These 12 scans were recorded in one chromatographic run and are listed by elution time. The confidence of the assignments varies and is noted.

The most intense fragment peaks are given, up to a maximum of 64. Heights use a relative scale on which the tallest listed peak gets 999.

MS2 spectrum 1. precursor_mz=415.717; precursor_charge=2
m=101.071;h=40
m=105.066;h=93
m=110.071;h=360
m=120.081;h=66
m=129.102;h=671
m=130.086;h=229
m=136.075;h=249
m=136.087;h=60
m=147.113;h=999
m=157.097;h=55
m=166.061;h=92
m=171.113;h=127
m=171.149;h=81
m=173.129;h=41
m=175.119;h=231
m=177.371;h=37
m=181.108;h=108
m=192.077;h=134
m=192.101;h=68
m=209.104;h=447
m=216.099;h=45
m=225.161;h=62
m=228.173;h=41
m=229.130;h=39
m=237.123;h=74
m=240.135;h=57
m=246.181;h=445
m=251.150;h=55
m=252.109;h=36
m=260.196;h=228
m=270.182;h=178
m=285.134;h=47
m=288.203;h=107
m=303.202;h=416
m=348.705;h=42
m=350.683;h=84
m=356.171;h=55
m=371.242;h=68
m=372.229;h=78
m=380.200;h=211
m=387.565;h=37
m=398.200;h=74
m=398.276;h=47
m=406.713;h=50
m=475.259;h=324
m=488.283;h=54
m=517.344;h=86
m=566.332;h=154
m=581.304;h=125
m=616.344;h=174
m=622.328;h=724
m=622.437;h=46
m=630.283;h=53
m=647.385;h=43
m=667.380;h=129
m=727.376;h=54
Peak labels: 110.071 = immonium H, 120.081 = immonium F, 175.119 = y1+, 181.108 = a2+, 209.104 = b2+, 229.130 = y2-NH3+, 356.171 = b3+, 380.200 = y7++, 406.713 = precursor-H2O++, 475.259 = y5+, 622.328 = y6+
Rank 1: AHFGATAR [fairly confident, 95%]

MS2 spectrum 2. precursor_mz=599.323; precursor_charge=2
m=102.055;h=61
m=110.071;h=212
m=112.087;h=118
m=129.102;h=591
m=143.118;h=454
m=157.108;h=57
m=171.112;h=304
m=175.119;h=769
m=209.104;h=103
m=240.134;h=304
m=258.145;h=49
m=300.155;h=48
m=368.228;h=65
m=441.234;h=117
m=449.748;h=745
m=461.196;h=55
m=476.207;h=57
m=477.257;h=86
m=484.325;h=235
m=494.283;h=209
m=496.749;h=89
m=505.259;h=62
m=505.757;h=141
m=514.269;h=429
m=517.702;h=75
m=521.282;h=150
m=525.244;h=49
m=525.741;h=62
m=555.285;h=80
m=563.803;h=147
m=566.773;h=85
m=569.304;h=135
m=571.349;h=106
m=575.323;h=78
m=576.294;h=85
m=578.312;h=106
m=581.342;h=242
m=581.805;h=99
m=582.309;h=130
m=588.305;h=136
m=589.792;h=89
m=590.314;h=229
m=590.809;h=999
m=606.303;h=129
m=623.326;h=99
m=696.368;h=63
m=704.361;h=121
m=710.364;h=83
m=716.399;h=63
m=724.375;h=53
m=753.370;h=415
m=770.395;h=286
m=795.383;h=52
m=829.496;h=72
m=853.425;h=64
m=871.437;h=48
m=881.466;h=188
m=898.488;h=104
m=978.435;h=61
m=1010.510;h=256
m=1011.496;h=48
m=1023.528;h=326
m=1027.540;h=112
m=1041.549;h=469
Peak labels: 102.055 = immonium E, 112.087 = immonium R-NH3, 143.118 = a2+, 157.108 = y1-H2O+, 171.112 = b2+, 175.119 = y1+, 240.134 = int EK-H2O, 258.145 = int EK, 300.155 = b3+, 441.234 = y6-NH3++, 449.748 = y6++, 477.257 = y3-NH3+, 494.283 = y3+, 505.259 = y7-H2O++, 505.757 = y7-NH3++, 514.269 = y7++, 555.285 = y8-NH3++, 563.803 = y8++, 575.323 = b5+, 590.314 = precursor-H2O++, 590.809 = precursor-NH3++, 606.303 = y4-NH3+, 623.326 = y4+, 704.361 = b6+, 753.370 = y5-NH3+, 770.395 = y5+, 881.466 = y6-NH3+, 898.488 = y6+, 1010.510 = y7-NH3+, 1023.528 = b8+, 1027.540 = y7+
Rank 1: AVEKFEYRR [confident, 99%]

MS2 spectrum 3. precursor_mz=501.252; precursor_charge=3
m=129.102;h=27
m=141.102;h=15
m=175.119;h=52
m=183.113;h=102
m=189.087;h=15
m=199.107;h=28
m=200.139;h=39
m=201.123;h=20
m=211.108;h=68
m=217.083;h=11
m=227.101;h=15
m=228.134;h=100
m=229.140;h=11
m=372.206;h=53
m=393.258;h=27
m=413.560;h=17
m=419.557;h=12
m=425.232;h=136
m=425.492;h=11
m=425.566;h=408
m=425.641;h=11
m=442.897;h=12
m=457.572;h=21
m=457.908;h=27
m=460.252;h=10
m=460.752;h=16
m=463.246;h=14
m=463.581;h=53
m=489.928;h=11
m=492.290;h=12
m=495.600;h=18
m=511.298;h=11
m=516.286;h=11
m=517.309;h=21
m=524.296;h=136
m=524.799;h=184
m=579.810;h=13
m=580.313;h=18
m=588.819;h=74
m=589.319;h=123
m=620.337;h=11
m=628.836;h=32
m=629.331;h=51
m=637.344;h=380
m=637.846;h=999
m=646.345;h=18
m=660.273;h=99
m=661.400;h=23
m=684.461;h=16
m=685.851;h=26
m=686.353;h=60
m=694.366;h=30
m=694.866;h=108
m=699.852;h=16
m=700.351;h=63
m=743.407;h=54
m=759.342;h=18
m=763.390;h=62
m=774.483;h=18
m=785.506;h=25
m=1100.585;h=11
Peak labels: 175.119 = y1+, 372.206 = y6++, 517.309 = y4+, 629.331 = y5-NH3+, 646.345 = y5+, 660.273 = b5+, 743.407 = y6+, 759.342 = b6+
Rank 1: RSWDDVPEDVKR [fairly confident, 90%]

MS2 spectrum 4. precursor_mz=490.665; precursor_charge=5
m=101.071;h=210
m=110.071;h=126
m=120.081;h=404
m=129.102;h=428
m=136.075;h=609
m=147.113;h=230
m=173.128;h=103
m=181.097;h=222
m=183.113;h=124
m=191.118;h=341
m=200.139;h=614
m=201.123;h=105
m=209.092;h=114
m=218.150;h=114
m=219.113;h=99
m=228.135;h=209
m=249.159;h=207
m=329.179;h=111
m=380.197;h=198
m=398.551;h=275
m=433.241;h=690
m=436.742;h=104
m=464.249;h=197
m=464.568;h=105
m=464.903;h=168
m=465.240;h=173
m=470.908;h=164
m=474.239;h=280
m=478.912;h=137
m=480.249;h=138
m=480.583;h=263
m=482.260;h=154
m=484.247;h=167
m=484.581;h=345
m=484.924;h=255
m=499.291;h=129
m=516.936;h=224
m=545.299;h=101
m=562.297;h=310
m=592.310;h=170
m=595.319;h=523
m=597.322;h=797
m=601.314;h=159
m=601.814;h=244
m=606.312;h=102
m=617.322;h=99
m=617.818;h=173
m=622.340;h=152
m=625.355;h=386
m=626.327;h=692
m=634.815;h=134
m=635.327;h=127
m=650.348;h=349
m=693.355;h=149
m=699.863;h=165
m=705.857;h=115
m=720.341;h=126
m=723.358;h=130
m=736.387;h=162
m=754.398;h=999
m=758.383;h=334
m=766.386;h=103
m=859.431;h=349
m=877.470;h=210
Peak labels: 101.071 = immonium Q, 110.071 = immonium H, 120.081 = immonium F, 129.102 = y1-H2O+, 147.113 = y1+, 200.139 = y2-H2O+, 201.123 = y2-NH3+, 218.150 = y2+, 329.179 = y3-NH3+, 380.197 = b7++, 433.241 = y4+, 436.742 = b8++, 516.936 = b14+++, 597.322 = b17+++, 622.340 = b6+, 635.327 = b18+++, 766.386 = b14-NH3++
Rank 1: KGEGIHHIAFKTNDIAGNISQAK [fairly confident, 90%]

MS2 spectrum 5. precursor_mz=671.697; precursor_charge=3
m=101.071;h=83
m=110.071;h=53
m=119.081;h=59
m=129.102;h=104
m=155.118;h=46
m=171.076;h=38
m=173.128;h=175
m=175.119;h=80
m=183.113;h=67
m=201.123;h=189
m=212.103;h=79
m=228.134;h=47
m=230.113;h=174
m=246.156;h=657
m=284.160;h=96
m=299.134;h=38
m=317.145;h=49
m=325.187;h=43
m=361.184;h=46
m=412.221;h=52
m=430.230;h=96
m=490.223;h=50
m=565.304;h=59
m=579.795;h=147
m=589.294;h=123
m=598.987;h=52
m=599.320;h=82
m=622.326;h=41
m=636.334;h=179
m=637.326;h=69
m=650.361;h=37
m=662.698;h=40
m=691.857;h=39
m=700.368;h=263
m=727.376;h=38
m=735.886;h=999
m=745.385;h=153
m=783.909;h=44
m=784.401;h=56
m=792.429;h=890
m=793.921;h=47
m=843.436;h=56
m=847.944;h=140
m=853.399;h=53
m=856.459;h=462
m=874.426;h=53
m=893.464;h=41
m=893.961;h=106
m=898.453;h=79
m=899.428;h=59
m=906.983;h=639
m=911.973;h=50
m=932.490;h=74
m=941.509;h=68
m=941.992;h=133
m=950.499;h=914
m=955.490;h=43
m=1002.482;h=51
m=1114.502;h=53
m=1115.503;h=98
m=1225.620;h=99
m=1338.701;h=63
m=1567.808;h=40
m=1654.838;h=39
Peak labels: 101.071 = immonium Q, 173.128 = a2+, 175.119 = y1+, 183.113 = b2-H2O+, 201.123 = b2+, 212.103 = int TQ-H2O, 230.113 = int TQ, 246.156 = y2+, 284.160 = b3-H2O+, 299.134 = int STQ-H2O, 317.145 = int STQ, 361.184 = y3+, 412.221 = b4-H2O+, 430.230 = b4+, 490.223 = y4+, 579.795 = y10++, 589.294 = y5+, 636.334 = y11++, 691.857 = y12-NH3++, 700.368 = y12++, 727.376 = y7-H2O+, 735.886 = y13++, 745.385 = y7+, 783.909 = y14-NH3++, 792.429 = y14++, 847.944 = y15-NH3++, 856.459 = y15++, 874.426 = y8+, 906.983 = y16++, 941.992 = y17-NH3++, 950.499 = y17++, 1002.482 = y9+
Rank 1: ISTQLAQLRQEGVVEDAR [confident, 99%]

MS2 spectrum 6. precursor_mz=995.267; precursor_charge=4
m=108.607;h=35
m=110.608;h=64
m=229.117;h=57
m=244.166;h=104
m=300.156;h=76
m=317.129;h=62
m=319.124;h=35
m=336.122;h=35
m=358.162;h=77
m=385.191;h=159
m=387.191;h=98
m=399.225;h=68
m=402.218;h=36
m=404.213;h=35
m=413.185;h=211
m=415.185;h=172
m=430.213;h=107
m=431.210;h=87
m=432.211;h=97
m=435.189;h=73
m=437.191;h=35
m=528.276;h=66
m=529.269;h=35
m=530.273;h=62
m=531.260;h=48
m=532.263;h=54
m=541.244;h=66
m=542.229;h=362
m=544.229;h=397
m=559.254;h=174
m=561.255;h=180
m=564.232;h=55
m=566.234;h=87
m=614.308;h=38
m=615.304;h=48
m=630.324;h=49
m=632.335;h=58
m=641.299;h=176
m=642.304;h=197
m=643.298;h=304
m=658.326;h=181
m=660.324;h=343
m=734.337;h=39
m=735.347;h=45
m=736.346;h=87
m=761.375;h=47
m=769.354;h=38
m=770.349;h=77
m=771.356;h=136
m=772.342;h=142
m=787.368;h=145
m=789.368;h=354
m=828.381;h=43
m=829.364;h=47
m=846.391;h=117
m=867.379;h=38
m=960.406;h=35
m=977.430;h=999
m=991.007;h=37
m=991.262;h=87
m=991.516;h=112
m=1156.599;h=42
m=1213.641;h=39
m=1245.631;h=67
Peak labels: 244.166 = y2+, 991.007 = precursor-NH3++++, 991.262 = precursor-NH3++++ 13C, 991.516 = precursor-NH3++++ 13C2, 1156.599 = y23++, 1245.631 = b34+++
Rank 1: QLNRENLDQWQKLAQQQAAASSSSGLELERPASVPK [tentative, 60%]

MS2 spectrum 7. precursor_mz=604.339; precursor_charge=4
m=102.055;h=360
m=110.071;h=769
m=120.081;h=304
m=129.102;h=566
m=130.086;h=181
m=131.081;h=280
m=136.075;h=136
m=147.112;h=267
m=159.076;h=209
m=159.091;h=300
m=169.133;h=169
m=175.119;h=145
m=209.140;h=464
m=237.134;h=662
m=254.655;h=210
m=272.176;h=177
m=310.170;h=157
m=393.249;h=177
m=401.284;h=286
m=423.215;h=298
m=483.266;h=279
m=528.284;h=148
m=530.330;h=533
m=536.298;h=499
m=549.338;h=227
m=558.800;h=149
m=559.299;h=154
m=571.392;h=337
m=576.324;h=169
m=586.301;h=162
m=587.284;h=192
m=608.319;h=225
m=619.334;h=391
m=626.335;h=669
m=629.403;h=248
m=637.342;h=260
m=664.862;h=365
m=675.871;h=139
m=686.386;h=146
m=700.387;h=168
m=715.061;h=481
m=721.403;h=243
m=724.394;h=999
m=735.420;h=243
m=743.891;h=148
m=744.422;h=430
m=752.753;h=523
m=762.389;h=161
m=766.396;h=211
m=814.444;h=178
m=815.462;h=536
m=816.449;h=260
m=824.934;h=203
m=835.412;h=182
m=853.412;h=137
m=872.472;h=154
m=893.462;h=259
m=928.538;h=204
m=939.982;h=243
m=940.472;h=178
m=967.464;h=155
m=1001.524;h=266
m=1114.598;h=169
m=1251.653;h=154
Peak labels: 102.055 = immonium E, 131.081 = a2+, 159.076 = b2+, 175.119 = y1+, 401.284 = y3+, 528.284 = b10-H2O++, 530.330 = y4+, 629.403 = y5+, 715.061 = y19+++, 743.891 = b14++, 744.422 = y6+, 752.753 = y20+++, 815.462 = y7+, 893.462 = b17++, 928.538 = y8+
Rank 1: GTLSSVRDEKGKDILADVELLR [fairly confident, 90%]
Further peaks fit a co-eluting peptide: HVWLTESNPVHIEHWGVFVK, charge 4, m/z 604.31; its peaks: 147.112 = y1+, 237.134 = b2+, 393.249 = y3+, 423.215 = b3+, 536.298 = b4+, 549.338 = y5+, 637.342 = b5+, 735.420 = y6+, 853.412 = b7+, 872.472 = y7+, 967.464 = b8+, 1114.598 = y9+, 1251.653 = y10+

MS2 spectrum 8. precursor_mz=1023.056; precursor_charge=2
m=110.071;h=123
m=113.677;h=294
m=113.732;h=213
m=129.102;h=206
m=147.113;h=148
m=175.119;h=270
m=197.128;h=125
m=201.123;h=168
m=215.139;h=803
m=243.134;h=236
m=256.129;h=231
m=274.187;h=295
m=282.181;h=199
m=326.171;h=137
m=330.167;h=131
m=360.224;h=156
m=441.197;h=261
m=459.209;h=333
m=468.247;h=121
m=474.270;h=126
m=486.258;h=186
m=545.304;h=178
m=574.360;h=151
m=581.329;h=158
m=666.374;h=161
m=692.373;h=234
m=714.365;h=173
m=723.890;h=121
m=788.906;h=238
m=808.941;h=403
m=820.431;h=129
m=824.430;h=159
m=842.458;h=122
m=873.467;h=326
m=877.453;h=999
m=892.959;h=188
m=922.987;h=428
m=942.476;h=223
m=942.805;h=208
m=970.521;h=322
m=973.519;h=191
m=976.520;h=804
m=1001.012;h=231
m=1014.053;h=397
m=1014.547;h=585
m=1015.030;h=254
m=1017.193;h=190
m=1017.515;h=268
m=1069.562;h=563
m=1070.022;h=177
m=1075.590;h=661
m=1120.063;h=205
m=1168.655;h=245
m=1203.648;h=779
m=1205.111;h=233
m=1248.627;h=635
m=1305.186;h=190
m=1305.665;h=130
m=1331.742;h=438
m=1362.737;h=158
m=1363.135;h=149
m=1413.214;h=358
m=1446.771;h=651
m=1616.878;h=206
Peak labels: 175.119 = y1+, 201.123 = b2+, 274.187 = y2+, 282.181 = b3-H2O+, 330.167 = int TVE, 468.247 = b5-H2O+, 474.270 = y4+, 486.258 = b5+, 545.304 = y5+, 581.329 = b6-H2O+, 666.374 = y12++, 692.373 = y6+, 714.365 = b7+, 723.890 = y13++, 808.941 = y15++, 820.431 = y7+, 842.458 = b8+, 873.467 = y16++, 877.453 = y8+, 970.521 = b9+, 973.519 = y18++, 976.520 = y9+, 1014.053 = precursor-H2O++, 1014.547 = precursor-NH3++, 1075.590 = y10+, 1168.655 = b11+, 1203.648 = y11+, 1331.742 = y12+, 1446.771 = y13+, 1616.878 = y15+
Rank 1: VTVEGIDKQVVGQFAAEVR [confident, 99%]

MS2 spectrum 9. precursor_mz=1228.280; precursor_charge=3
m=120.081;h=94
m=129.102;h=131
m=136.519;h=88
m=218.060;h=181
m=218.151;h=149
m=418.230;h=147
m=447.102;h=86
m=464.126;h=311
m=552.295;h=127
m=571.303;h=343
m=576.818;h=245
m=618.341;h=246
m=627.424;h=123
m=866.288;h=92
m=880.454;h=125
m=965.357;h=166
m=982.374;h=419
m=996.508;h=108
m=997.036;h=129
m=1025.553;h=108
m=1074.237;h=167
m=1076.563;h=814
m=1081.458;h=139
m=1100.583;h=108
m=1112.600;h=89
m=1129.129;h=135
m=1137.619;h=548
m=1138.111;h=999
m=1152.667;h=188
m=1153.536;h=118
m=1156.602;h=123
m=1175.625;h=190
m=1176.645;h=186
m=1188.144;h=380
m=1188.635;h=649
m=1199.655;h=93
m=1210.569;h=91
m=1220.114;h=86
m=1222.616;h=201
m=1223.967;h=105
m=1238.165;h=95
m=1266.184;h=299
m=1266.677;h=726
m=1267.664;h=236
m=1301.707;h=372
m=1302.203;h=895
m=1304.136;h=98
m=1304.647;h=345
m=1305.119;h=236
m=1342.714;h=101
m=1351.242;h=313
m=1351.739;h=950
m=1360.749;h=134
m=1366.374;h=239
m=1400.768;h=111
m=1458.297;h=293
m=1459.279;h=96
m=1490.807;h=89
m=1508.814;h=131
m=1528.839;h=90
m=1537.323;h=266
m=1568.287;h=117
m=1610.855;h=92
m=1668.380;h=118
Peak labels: 120.081 = immonium F, 129.102 = y1-H2O+, 218.060 = b2+, 218.151 = y2+, 418.230 = y4+, 447.102 = b4-NH3+, 464.126 = b4+, 618.341 = y6+, 866.288 = b8-NH3+, 880.454 = y8+, 965.357 = b9-NH3+, 982.374 = b9+, 996.508 = y19++, 1076.563 = y10+, 1081.458 = b10+, 1137.619 = y22++, 1138.111 = y22++ 13C, 1153.536 = b23-NH3++, 1175.625 = y11+, 1188.144 = y23++, 1222.616 = precursor-NH3+++, 1266.184 = y25++, 1266.677 = y25++ 13C, 1301.707 = y26++, 1302.203 = y26++ 13C, 1304.136 = b26++, 1342.714 = y13-H2O+, 1351.242 = y27++, 1351.739 = y27++ 13C, 1360.749 = y13+, 1400.768 = y28++
Rank 1: NCMDFGTNVVAGVTPGKGGQLFEGKVPVFDTVAEAK [fairly confident, 90%]

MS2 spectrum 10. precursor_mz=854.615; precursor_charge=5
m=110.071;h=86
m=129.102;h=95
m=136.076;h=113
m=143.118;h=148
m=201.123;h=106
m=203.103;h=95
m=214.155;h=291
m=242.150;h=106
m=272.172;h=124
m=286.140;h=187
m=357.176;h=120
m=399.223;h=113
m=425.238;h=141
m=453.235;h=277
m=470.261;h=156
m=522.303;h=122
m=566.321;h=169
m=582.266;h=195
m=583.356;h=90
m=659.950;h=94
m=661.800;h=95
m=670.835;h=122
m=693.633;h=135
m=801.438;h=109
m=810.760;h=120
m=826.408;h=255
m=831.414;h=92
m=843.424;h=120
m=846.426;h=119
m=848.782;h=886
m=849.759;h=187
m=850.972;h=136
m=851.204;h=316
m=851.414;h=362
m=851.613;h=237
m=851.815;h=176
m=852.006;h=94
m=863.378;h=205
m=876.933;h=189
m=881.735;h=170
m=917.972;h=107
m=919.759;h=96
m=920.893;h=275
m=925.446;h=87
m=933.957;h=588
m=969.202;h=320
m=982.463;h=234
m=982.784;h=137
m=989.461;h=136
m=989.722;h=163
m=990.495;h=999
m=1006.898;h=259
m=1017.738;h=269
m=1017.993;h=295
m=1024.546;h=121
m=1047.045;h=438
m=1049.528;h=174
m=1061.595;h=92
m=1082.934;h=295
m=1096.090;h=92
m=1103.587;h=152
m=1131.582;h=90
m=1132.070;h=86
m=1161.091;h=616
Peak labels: 110.071 = immonium H, 136.076 = immonium Y, 203.103 = b2+, 522.303 = b9-H2O++, 582.266 = y8++, 659.950 = y16+++, 693.633 = y17+++, 801.438 = b7+, 851.204 = precursor-NH3^5, 863.378 = y14++, 881.735 = y22+++, 920.893 = y15++, 1061.595 = b9+, 1096.090 = b19++
Rank 1: TTLSERILFYTGMIHKIGETHDGSTTTDWMEQERER [fairly confident, 90%]

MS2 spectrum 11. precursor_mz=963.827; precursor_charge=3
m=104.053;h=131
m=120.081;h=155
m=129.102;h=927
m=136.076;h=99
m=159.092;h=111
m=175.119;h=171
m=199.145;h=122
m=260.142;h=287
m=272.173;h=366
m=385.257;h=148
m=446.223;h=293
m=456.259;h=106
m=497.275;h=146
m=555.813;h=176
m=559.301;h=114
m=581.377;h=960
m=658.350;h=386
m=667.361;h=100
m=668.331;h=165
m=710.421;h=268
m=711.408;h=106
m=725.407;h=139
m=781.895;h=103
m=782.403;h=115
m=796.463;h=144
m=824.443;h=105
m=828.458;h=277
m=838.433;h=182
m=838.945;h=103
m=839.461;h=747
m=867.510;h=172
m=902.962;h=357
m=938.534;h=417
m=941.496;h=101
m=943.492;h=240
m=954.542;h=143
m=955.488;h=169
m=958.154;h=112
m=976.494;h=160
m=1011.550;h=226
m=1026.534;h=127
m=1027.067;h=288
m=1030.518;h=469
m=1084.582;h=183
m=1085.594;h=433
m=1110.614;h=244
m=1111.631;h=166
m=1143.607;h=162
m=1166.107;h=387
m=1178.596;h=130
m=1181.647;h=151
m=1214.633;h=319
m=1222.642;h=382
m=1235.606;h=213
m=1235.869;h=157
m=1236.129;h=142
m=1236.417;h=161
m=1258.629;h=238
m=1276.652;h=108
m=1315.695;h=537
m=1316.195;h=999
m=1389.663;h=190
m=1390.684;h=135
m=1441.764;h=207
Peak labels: 104.053 = immonium M, 120.081 = b2-NH3++, 175.119 = y1+, 272.173 = y2+, 385.257 = y3+, 497.275 = b11-H2O++, 555.813 = b12++, 658.350 = y6+, 796.463 = b8+, 828.458 = y8+, 867.510 = b9+, 943.492 = y9+, 954.542 = b10+, 958.154 = precursor-NH3+++, 1011.550 = b11+, 1030.518 = y10+, 1110.614 = b12+, 1143.607 = y11+, 1181.647 = b13+, 1258.629 = y12+, 1389.663 = y13+
Rank 1: VREGGILAASGVATSMMDLSDGLGTDLPR [fairly confident, 90%]

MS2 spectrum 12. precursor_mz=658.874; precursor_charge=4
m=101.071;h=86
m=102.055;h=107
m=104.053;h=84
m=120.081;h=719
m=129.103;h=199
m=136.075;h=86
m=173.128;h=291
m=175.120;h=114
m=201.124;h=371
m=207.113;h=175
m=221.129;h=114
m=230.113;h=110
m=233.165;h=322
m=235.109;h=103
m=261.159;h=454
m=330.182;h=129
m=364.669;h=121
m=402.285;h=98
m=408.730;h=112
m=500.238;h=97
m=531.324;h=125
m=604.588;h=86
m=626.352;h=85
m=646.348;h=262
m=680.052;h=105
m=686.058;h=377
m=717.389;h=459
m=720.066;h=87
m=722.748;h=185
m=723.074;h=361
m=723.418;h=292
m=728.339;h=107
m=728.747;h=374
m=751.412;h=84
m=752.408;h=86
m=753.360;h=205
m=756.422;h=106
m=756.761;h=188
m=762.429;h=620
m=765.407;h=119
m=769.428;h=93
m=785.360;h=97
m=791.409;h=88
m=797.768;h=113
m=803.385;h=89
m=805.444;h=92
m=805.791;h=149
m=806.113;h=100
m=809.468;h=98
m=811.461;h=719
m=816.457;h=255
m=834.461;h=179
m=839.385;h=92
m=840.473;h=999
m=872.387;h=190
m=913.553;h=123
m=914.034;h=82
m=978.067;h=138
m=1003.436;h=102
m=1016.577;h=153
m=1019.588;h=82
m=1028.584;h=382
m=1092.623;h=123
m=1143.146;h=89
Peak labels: 101.071 = immonium Q, 102.055 = immonium E, 120.081 = immonium F, 129.103 = y1-H2O+, 173.128 = a2+, 201.124 = b2+, 207.113 = int SF-CO, 230.113 = int TQ, 235.109 = int SF, 330.182 = b3-H2O+, 402.285 = y3+, 408.730 = y7++, 531.324 = y4+, 646.348 = y5+, 686.058 = y18+++, 717.389 = y6+, 728.747 = y19+++, 752.408 = b13++, 762.429 = y20+++, 811.461 = y21+++, 816.457 = y7+, 840.473 = y22+++, 913.553 = y16++, 978.067 = y17++, 1016.577 = y9+, 1019.588 = y18-H2O++, 1028.584 = y18++, 1092.623 = y19++, 1143.146 = y20++
Rank 1: ISFTQTEELLRKGLSIVADEVRK [confident, 99%]

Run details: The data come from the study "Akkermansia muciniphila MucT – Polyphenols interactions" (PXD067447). Source organism: Akkermansia muciniphila ATCC BAA-835. The study examines how the gut bacterium Akkermansia muciniphila MucT adapts at the proteome level to dietary proanthocyanidins, with attention to iron acquisition and xenosiderophore uptake. Cultures were grown in basal medium with cranberry PACs, grape skin PACs, urolithin A or a vehicle control, in triplicate, and harvested after 12 and 21 hours. Conditions of this sample: strain: MucT (ATCC BAA-835); material: cells; medium: basal medium; treatment: vehicle control; time: 12 h. Protein cleavage by trypsin. Acquired on Orbitrap Exploris 480 with HCD.